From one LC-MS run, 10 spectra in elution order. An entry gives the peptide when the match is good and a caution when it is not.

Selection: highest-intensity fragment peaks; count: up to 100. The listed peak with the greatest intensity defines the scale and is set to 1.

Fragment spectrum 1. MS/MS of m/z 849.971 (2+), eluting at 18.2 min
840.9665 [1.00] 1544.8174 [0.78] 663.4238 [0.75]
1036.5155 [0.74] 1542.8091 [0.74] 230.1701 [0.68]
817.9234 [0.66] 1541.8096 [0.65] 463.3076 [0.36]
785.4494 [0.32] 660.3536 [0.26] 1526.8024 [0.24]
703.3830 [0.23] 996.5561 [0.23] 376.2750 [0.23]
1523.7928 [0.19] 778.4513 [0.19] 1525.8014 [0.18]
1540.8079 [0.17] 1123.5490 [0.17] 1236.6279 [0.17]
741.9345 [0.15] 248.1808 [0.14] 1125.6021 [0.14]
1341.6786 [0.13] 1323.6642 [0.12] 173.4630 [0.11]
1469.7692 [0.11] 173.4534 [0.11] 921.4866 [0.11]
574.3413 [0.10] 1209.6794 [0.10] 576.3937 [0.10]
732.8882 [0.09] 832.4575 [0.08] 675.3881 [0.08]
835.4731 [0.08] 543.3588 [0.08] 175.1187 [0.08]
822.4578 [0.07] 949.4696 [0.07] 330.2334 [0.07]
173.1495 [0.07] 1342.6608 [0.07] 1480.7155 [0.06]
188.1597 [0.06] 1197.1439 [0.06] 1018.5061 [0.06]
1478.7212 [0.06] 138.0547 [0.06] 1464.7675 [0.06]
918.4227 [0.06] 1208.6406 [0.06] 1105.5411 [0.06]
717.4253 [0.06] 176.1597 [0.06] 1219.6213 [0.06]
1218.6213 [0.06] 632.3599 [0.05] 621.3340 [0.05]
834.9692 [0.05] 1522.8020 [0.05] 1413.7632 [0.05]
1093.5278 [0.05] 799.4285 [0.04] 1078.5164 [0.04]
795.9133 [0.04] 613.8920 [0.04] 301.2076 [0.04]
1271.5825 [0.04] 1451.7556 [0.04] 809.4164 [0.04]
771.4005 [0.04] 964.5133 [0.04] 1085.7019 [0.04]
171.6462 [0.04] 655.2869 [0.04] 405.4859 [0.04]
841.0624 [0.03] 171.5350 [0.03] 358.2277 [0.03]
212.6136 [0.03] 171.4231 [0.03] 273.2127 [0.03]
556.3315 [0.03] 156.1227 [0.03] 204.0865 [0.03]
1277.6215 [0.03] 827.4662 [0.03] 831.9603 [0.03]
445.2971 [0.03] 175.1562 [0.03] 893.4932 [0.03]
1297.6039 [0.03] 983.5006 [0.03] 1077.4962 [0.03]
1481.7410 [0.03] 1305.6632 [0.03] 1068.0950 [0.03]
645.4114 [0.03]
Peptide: ESK[TMT6plex]EFADSISK[TMT6plex]
Confidence: 0.99
Peak annotations: prec-H2O++ 840.9665; y4 663.4238; b7 1036.5155; tag ion 230.1701; y2 463.3076; y10++ 785.4494; b4 703.3830; y7 996.5561; y1 376.2750; y5 778.4513; b8 1123.5490; b9 1236.6279; y9++ 741.9345; y8 1125.6021; b10 1323.6642; b6 921.4866; b3 574.3413; y3 576.3937; y6-NH3 832.4575; a4 675.3881; b7-H2O 1018.5061; a9 1208.6406; b8-H2O 1105.5411; b9-H2O isotope 1219.6213; b9-H2O 1218.6213; b3-H2O 556.3315; y2-H2O 445.2971; a6 893.4932; b10-H2O 1305.6632; y4-H2O 645.4114

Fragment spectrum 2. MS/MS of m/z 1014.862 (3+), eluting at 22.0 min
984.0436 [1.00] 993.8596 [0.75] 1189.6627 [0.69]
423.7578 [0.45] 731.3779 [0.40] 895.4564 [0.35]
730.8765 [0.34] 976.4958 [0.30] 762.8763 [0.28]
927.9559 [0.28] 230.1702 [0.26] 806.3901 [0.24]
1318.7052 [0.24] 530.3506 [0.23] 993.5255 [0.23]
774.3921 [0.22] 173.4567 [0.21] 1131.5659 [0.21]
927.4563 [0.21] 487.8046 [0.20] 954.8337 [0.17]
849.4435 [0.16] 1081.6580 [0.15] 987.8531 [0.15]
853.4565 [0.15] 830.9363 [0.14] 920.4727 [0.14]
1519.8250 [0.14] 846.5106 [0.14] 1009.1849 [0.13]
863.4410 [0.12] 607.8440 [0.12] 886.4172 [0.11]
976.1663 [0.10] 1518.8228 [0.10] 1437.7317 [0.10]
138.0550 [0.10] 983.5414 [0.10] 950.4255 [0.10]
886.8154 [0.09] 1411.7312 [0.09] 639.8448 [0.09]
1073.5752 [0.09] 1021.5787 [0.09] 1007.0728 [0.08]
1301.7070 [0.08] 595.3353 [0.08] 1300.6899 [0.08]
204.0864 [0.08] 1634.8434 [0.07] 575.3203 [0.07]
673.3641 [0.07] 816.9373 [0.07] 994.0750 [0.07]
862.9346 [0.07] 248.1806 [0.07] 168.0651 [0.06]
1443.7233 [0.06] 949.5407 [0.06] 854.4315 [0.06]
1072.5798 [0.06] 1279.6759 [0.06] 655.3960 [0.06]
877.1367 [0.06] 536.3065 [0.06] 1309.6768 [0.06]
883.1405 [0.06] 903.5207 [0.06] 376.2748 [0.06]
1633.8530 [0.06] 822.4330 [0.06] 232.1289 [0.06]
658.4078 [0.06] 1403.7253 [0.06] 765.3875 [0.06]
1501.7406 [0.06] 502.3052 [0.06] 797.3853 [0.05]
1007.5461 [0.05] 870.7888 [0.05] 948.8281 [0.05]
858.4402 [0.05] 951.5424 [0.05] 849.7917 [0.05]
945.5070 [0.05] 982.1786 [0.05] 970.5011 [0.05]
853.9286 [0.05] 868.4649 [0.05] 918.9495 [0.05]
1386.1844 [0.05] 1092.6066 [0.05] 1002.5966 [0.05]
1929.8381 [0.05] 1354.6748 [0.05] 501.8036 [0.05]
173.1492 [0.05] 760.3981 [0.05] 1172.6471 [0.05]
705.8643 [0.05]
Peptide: [TMT6plex]-SGK[TMT6plex]DGVM[Oxidation]EMN[Deamidated]SIEPAK[TMT6plex]ETTTNV
Confidence: 0.95
Peak annotations: prec-CH4SO+++ isotope 993.8596; y9 1189.6627; b4++ 423.7578; b10++ 762.8763; b13++ isotope 927.9559; tag ion 230.1702; b11++ 806.3901; y10 1318.7052; prec-CH4SO+++ 993.5255; b13++ 927.4563; y12 isotope 1519.8250; b4 846.5106; prec-NH3+++ 1009.1849; b12++ isotope 863.4410; y12 1518.8228; b8++ 639.8448; y7 1021.5787; y9++ 595.3353; y10-H2O 1300.6899; y13 isotope 1634.8434; b7++ 575.3203; b12++ 862.9346; b12-H2O++ isotope 854.4315; EPAK[TMT6plex] internal 655.3960; y13 1633.8530; y2 232.1289; b6++ isotope 502.3052; b11-H2O++ 797.3853; b12-H2O++ 853.9286; b13-NH3++ 918.9495; y8 1092.6066; b6 1002.5966; y21-H2O++ 1354.6748; b6++ 501.8036; y9-NH3 1172.6471

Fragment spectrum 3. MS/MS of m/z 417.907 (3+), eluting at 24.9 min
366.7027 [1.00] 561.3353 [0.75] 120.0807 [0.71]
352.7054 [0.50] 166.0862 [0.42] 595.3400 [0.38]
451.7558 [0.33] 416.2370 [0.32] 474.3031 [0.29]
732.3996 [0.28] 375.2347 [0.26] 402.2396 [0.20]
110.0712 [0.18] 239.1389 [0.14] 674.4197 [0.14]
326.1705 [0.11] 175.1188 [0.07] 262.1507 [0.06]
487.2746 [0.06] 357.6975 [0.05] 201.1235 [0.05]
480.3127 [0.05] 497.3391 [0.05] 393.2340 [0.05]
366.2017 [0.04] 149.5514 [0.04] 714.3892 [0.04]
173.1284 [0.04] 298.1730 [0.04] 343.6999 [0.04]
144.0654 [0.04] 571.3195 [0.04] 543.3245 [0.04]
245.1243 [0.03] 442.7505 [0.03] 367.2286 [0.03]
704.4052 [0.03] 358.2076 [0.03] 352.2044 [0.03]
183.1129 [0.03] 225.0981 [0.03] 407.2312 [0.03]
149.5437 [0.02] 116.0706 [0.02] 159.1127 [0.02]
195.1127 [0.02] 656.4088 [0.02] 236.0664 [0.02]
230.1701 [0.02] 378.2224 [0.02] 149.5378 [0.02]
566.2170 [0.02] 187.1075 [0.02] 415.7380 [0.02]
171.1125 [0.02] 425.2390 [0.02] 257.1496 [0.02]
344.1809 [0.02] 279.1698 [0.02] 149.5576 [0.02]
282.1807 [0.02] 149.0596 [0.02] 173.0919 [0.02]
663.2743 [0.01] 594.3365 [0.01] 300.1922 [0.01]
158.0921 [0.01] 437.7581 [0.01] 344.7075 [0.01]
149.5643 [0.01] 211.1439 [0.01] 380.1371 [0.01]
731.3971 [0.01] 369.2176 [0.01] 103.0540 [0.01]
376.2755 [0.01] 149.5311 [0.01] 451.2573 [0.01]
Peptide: [TMT6plex]-HLDHVAALF
Confidence: 0.99
Peak annotations: b4++ 366.7027; immonium F 120.0807; y1 166.0862; b3 595.3400; b6++ 451.7558; b5++ 416.2370; b4 732.3996; immonium H 110.0712; b7++ 487.2746; b4-H2O++ 357.6975; b2 480.3127; b4-H2O 714.3892; b3++ 298.1730; b6-H2O++ 442.7505; b1 367.2286; a4 704.4052; b5-H2O++ 407.2312; tag ion 230.1701; VA internal 171.1125; y2 279.1698

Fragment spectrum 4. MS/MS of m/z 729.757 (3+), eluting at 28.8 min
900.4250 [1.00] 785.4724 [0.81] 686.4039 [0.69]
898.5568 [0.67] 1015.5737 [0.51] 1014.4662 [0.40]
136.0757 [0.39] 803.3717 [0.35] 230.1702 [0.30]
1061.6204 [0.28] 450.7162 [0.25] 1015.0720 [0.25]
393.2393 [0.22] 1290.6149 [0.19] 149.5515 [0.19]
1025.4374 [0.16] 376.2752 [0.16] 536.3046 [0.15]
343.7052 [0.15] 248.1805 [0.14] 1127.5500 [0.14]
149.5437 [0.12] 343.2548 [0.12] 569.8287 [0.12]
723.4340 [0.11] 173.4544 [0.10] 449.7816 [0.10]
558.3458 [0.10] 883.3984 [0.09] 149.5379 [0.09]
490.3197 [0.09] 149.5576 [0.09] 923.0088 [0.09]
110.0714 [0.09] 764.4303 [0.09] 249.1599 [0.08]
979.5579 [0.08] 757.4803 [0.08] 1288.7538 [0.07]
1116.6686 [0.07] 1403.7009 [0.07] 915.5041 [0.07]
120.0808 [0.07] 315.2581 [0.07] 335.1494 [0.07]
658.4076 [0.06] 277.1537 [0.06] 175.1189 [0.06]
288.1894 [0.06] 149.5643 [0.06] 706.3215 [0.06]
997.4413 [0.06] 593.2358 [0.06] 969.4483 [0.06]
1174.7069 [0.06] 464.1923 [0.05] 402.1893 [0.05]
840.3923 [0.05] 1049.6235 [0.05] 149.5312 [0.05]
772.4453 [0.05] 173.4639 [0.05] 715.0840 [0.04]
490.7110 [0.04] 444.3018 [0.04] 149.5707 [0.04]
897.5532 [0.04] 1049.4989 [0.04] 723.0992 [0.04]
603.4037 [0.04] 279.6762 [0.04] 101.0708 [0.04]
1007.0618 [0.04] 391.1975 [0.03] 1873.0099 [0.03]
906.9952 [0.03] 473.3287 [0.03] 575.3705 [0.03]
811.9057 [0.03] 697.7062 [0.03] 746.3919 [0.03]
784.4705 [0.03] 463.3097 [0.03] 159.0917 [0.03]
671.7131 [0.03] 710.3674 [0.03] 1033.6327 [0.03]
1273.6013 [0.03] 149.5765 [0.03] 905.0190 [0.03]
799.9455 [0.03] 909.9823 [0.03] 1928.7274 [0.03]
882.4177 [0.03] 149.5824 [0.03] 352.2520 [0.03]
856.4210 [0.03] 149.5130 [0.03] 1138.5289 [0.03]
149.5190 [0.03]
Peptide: [TMT6plex]-IATEK[TMT6plex]DFLEAVNK[TMT6plex] and a sodium ion in place of a proton (+21.982 Da), position not fixed by the fragments
Confidence: 0.30
Runners-up: something else (confidence 0.70)
Peak annotations: tag ion 230.1702; y1 376.2752; y7++ 536.3046; b1 343.2548; y2 490.3197; y12++ 923.0088; b9++ 764.4303; b6 1116.6686; immonium F 120.0808; a1 315.2581; y9++ 772.4453; b10++ 799.9455

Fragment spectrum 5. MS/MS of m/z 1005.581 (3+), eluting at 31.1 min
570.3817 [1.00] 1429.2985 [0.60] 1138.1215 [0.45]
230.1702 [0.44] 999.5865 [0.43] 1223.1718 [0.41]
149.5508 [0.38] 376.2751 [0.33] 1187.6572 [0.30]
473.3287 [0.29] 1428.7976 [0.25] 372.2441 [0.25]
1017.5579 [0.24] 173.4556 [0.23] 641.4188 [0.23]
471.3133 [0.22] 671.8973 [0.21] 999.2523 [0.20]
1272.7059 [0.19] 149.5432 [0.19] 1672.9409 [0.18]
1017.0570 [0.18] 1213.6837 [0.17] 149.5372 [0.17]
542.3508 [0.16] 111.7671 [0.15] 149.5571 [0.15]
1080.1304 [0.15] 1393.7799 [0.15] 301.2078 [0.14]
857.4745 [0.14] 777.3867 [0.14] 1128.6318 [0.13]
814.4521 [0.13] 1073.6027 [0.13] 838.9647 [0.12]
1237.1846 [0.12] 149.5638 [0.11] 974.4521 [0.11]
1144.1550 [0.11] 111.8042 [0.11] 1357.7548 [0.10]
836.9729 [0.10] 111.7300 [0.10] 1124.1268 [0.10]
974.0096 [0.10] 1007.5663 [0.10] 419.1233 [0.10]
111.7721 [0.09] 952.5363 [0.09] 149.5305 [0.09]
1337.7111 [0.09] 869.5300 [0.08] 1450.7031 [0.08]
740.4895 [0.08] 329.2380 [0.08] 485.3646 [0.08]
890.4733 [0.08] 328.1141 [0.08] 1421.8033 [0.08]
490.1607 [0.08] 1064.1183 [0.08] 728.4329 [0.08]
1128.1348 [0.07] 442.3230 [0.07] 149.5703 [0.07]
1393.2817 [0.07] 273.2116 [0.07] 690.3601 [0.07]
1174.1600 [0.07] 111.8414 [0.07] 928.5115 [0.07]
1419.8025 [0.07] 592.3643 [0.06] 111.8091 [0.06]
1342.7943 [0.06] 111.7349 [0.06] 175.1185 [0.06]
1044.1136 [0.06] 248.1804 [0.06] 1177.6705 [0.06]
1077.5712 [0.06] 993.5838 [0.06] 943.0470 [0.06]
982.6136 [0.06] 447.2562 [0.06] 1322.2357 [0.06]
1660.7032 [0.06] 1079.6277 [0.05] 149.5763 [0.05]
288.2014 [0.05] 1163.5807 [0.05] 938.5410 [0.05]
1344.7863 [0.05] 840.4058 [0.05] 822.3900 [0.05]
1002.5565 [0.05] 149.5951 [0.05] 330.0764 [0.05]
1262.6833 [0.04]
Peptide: [TMT6plex]-AAVAWEAGK[TMT6plex]PLSIEEIEVAPPK[TMT6plex] with a sodium ion in place of a proton (+21.982 Da); the site is not settled
Confidence: 0.90
Peak annotations: y3 570.3817; b17++ 1138.1215; tag ion 230.1702; b19++ 1223.1718; y1 376.2751; b18++ 1187.6572; y2 473.3287; b2 372.2441; b15++ isotope 1017.5579; y4 641.4188; b3 471.3133; b9++ 671.8973; y19++ 1272.7059; y13 1672.9409; b15++ 1017.0570; b4 542.3508; b1 301.2078; b6 857.4745; b16++ 1073.6027; y18++ 1237.1846; y17++ 1144.1550; y21++ 1357.7548; y13++ 836.9729; b14++ 952.5363; y6 869.5300; y5 740.4895; b5 728.4329; a1 273.2116; b7 928.5115; b9 1342.7943; y15++ 1044.1136; y7 982.6136; y20++ 1322.2357; y16++ 1079.6277; y9 1262.6833

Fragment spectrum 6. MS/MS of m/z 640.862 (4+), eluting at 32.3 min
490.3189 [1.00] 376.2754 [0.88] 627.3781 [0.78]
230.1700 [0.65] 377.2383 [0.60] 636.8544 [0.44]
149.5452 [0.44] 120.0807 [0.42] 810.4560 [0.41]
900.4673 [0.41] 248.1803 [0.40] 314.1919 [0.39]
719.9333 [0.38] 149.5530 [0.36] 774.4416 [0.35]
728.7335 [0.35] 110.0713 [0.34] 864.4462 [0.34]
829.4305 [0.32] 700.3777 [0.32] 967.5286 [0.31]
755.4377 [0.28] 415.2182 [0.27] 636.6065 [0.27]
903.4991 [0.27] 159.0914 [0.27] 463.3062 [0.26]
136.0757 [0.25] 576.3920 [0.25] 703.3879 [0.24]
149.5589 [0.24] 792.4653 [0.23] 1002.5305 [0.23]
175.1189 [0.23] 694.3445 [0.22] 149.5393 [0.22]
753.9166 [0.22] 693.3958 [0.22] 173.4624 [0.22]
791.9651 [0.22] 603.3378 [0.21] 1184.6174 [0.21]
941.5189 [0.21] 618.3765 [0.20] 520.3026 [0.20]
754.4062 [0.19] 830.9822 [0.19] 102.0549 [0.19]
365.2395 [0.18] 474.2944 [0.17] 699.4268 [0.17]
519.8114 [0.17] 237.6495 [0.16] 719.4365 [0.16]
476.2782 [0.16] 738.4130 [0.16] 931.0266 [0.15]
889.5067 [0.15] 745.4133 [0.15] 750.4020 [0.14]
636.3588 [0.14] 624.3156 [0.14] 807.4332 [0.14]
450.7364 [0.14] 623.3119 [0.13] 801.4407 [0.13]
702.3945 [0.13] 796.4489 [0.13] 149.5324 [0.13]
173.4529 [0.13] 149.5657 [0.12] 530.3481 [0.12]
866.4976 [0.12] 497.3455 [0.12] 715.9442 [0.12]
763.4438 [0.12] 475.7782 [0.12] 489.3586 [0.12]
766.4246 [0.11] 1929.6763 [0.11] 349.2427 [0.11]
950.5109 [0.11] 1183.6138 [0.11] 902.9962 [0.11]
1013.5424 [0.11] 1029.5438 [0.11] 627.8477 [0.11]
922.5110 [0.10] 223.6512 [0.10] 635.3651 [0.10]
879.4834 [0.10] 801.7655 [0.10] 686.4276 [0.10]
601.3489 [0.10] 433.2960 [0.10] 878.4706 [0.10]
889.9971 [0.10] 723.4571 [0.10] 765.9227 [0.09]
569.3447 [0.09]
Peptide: [TMT6plex]-LMEFNLGTDK[TMT6plex]QTFLSK[TMT6plex] via the M+1 peak
Confidence: 0.60
Runners-up: [TMT6plex]-LMEFN[Deamidated]LGTDK[TMT6plex]QTFLSK[TMT6plex] (confidence 0.15); [TMT6plex]-LMEFNLGTDK[TMT6plex]Q[Deamidated]TFLSK[TMT6plex] (confidence 0.15)
The 1 Da shift has two readings: isotope or deamidation.
Peak annotations (top candidate): y1 376.2754; tag ion 230.1700; prec-NH3++++ 2nd isotope 636.8544; immonium F 120.0807; b5 864.4462; prec-NH3++++ isotope 636.6065; y2 463.3062; y3 576.3920; y10++ isotope 792.4653; y10++ 791.9651; b3 603.3378; immonium E 102.0549; b2 474.2944; b4 750.4020; prec-NH3++++ 636.3588; y9++ 763.4438; y4 723.4571

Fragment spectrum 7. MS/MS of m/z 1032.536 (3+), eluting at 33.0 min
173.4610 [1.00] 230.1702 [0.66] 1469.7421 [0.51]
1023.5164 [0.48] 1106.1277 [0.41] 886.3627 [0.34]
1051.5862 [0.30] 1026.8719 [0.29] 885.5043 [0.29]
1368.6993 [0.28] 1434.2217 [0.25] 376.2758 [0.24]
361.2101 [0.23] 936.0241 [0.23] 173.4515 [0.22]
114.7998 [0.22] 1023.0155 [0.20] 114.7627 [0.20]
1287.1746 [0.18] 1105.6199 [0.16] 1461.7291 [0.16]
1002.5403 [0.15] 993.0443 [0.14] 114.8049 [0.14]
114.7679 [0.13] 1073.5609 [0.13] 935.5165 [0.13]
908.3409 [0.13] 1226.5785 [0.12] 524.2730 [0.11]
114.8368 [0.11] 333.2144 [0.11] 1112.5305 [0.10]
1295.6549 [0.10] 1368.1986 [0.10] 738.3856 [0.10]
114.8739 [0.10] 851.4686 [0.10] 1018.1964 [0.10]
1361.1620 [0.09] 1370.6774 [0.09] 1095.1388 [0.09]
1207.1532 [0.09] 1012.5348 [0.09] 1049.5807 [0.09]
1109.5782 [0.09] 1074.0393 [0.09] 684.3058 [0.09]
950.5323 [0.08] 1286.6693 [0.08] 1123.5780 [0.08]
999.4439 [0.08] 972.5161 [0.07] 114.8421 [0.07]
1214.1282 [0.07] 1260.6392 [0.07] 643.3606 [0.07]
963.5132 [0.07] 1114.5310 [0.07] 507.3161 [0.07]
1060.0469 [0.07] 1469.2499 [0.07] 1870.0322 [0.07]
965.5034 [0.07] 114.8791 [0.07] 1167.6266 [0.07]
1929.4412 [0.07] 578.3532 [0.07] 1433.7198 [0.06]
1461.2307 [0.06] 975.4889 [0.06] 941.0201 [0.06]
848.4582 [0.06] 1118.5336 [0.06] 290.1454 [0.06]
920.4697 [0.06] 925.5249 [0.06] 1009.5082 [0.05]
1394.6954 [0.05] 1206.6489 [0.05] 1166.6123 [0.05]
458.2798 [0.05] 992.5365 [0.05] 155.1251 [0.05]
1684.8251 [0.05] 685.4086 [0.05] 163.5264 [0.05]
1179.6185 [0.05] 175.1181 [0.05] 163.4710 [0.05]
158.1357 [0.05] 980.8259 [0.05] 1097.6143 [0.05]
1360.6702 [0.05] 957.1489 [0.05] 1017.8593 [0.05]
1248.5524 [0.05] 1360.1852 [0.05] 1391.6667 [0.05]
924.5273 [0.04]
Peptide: unknown

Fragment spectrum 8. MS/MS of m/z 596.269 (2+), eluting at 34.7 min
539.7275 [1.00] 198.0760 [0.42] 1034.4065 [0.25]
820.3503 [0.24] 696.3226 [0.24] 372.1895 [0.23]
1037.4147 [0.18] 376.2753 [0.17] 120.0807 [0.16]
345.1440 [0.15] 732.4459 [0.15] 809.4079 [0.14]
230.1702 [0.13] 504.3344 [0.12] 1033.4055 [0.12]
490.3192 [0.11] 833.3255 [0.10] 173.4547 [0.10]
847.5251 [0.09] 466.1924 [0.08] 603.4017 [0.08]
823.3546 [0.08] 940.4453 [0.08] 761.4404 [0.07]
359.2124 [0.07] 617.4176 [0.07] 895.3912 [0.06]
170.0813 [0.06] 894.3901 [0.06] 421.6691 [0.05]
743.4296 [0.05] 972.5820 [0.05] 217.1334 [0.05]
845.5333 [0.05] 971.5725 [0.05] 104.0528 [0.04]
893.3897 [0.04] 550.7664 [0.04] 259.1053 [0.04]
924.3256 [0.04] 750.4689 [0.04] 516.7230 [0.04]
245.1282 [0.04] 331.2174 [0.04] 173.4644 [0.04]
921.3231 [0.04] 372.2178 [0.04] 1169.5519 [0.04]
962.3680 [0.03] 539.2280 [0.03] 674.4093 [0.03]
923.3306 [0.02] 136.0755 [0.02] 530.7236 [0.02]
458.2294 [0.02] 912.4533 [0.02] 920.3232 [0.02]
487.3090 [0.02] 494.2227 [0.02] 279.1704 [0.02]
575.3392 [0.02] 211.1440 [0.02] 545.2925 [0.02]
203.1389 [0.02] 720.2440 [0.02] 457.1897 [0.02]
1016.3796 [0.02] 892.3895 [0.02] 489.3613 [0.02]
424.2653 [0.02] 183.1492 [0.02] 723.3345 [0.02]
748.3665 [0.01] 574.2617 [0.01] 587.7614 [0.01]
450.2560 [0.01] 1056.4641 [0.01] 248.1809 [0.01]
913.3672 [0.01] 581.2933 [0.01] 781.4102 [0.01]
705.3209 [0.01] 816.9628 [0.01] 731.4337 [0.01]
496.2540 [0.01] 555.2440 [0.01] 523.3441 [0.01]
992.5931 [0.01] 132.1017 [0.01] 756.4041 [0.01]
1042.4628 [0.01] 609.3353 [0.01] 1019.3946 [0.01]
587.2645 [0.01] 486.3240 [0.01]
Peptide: no confident match

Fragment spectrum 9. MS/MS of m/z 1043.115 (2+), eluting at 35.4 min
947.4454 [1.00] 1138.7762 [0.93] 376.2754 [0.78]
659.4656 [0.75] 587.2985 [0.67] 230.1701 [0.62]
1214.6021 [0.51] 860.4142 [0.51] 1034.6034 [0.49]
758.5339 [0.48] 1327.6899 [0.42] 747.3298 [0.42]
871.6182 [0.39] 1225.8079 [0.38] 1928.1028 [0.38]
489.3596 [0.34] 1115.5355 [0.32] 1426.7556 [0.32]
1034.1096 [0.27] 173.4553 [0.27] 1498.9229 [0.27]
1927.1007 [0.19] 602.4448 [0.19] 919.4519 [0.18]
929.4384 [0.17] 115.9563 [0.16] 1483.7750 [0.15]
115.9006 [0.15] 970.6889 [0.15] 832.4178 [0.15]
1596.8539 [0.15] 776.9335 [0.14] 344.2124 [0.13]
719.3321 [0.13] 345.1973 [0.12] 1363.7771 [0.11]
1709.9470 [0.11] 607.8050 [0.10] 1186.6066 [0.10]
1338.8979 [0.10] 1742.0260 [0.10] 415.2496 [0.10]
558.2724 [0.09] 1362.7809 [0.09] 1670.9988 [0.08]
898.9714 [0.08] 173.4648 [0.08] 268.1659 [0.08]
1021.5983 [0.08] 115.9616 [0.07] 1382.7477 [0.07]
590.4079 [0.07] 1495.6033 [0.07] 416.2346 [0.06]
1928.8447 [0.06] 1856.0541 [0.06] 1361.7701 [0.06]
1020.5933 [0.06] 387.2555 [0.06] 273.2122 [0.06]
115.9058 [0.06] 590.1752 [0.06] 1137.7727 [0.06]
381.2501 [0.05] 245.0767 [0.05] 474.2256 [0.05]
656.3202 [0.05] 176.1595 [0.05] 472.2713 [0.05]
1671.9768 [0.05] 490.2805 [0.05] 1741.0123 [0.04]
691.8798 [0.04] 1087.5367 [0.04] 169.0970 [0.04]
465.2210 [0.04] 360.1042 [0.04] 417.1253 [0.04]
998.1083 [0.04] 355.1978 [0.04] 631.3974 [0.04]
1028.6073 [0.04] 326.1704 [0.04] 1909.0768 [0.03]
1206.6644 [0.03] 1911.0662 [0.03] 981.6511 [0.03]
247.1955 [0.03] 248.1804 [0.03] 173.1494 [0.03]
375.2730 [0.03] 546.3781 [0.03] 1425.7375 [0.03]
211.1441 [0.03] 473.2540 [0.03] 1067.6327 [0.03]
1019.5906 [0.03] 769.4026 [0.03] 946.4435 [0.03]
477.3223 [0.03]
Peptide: [TMT6plex]-NAGN[Deamidated]C[Carbamidomethyl]LSPAVIVGLLK[TMT6plex]
Confidence: 0.90
Runners-up: [TMT6plex]-N[Deamidated]AGNC[Carbamidomethyl]LSPAVIVGLLK[TMT6plex] (confidence 0.05)
The fragments leave the site open.
Peak annotations (top candidate): b7 947.4454; y9 1138.7762; y1 376.2754; y4 659.4656; b4 587.2985; tag ion 230.1701; b10 1214.6021; b6 860.4142; prec-NH3++ 1034.6034; y5 758.5339; b11 1327.6899; b5 747.3298; y6 871.6182; y10 1225.8079; y2 489.3596; b9 1115.5355; b12 1426.7556; prec-H2O++ 1034.1096; y12 1498.9229; y3 602.4448; a7 919.4519; b7-H2O 929.4384; b13 1483.7750; y7 970.6889; a6 832.4178; b14 1596.8539; b1 344.2124; a5 719.3321; b15 1709.9470; a10 1186.6066; y11 1338.8979; b2 415.2496; PAV internal 268.1659; a2 387.2555; PAVI internal 381.2501; b3 472.2713; a9 1087.5367; PA internal 169.0970; SPAV internal 355.1978

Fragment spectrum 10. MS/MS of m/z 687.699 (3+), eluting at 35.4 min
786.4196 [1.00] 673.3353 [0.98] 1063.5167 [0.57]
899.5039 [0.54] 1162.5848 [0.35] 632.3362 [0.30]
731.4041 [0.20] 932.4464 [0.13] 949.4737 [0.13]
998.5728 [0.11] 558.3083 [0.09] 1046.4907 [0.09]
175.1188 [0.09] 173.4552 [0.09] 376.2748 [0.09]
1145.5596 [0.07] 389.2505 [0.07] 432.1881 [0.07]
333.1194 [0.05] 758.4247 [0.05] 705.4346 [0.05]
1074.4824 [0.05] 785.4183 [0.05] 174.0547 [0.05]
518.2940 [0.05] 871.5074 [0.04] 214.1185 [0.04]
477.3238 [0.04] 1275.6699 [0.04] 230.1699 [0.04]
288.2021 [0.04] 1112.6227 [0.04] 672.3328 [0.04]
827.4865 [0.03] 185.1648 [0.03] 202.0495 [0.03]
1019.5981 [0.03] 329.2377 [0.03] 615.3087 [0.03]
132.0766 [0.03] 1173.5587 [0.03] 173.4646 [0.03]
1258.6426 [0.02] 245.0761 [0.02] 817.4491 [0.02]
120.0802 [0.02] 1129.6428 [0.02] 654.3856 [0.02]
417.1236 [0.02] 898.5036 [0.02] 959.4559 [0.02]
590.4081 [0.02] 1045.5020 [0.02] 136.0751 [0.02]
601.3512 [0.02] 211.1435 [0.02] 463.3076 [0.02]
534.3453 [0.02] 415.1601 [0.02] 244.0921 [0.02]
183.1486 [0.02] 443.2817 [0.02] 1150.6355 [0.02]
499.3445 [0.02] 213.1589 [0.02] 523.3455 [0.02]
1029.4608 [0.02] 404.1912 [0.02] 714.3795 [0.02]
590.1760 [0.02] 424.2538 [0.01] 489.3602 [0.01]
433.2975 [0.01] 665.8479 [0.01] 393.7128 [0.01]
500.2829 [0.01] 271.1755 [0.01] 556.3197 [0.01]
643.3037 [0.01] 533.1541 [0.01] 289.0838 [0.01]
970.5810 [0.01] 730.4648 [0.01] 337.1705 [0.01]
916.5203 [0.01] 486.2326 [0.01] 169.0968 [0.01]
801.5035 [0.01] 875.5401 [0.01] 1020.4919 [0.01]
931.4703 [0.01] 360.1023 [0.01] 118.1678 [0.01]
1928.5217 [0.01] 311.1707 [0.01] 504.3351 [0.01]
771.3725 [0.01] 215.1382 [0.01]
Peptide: [TMT6plex]-VNDDIIVNW[Dioxidation]VNETLR
Confidence: 0.90
Peak annotations: b5 786.4196; b4 673.3353; y8 1063.5167; b6 899.5039; y9 1162.5848; y5 632.3362; y6 731.4041; y7-NH3 932.4464; y7 949.4737; b7 998.5728; b3 558.3083; y8-NH3 1046.4907; y1 175.1188; y9-NH3 1145.5596; y3 389.2505; VNW[Dioxidation] internal 432.1881; NW[Dioxidation] internal 333.1194; a5 758.4247; y4 518.2940; a6 871.5074; VN internal 214.1185; y10 1275.6699; tag ion 230.1699; y2 288.2021; b8 1112.6227; IV-CO internal 185.1648; b1 329.2377; y5-NH3 615.3087; y10-NH3 1258.6426; y8-H2O 1045.5020; NE internal 244.0921; b2 443.2817; IV internal 213.1589; y6-NH3 714.3795; y4-H2O 500.2829; y2-NH3 271.1755; a7 970.5810; y7-H2O 931.4703; TL internal 215.1382

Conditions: The sample was sourced from Homo sapiens. Experimental condition: material: sperm from semen; clinical group: normal. Peptides were produced with trypsin as the protease. Fragmentation by HCD; spectra measured on Orbitrap Fusion.